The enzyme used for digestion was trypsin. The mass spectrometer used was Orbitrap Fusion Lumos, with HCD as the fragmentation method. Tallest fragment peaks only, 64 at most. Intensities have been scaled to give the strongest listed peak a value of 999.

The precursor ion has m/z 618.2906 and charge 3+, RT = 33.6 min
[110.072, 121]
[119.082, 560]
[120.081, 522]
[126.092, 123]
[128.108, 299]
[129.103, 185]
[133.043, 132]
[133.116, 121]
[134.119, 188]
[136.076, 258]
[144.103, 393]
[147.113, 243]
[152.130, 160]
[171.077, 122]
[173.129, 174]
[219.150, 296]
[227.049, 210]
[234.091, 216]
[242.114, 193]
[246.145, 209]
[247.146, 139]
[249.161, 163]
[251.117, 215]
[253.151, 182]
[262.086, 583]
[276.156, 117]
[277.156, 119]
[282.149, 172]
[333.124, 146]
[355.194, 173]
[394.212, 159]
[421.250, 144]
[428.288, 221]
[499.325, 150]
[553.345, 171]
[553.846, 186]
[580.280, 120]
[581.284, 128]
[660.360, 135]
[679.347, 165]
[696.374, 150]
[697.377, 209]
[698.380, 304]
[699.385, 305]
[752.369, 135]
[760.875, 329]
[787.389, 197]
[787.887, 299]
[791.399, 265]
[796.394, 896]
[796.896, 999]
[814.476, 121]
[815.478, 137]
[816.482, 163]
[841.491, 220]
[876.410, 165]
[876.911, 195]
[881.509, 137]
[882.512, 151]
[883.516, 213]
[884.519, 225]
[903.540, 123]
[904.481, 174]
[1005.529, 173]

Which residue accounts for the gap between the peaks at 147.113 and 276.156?
Gap of 129.043 observed, consistent with residue mass 129.043 for glutamate (E).

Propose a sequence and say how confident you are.
  TC(cam)AYTNHTIMAEALEK (high, 99%)

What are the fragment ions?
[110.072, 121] [Imm-H]
[119.082, 560] [?]
[120.081, 522] [?]
[126.092, 123] [?]
[128.108, 299] [?]
[129.103, 185] [y1-H2O]
[133.043, 132] [Imm-C(cam)]
[133.116, 121] [?]
[134.119, 188] [?]
[136.076, 258] [Imm-Y]
[144.103, 393] [?]
[147.113, 243] [y1]
[152.130, 160] [?]
[171.077, 122] [?]
[173.129, 174] [?]
[219.150, 296] [?]
[227.049, 210] [?]
[234.091, 216] [a2]
[242.114, 193] [?]
[246.145, 209] [?]
[247.146, 139] [?]
[249.161, 163] [?]
[251.117, 215] [?]
[253.151, 182] [?]
[262.086, 583] [b2]
[276.156, 117] [y2]
[277.156, 119] [?]
[282.149, 172] [?]
[333.124, 146] [b3]
[355.194, 173] [?]
[394.212, 159] [?]
[421.250, 144] [?]
[428.288, 221] [?]
[499.325, 150] [?]
[553.345, 171] [?]
[553.846, 186] [?]
[580.280, 120] [?]
[581.284, 128] [?]
[660.360, 135] [y6]
[679.347, 165] [y12++]
[696.374, 150] [?]
[697.377, 209] [?]
[698.380, 304] [?]
[699.385, 305] [?]
[752.369, 135] [y13-NH3++]
[760.875, 329] [y13++]
[787.389, 197] [y14-H2O++]
[787.887, 299] [y14-NH3++]
[791.399, 265] [y7]
[796.394, 896] [y14++]
[796.896, 999] [y14++ isotope]
[814.476, 121] [?]
[815.478, 137] [?]
[816.482, 163] [?]
[841.491, 220] [?]
[876.410, 165] [y15++]
[876.911, 195] [y15++ isotope]
[881.509, 137] [?]
[882.512, 151] [?]
[883.516, 213] [?]
[884.519, 225] [?]
[903.540, 123] [?]
[904.481, 174] [y8]
[1005.529, 173] [y9]

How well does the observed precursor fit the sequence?
Taking 618.2904 as the calculated m/z, the error equals +0.2 ppm.

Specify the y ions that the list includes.
y1, y2, y6, y7, y8, y9, y12, y13, y14 and y15.

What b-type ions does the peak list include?
b2 and b3.

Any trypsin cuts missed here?
None.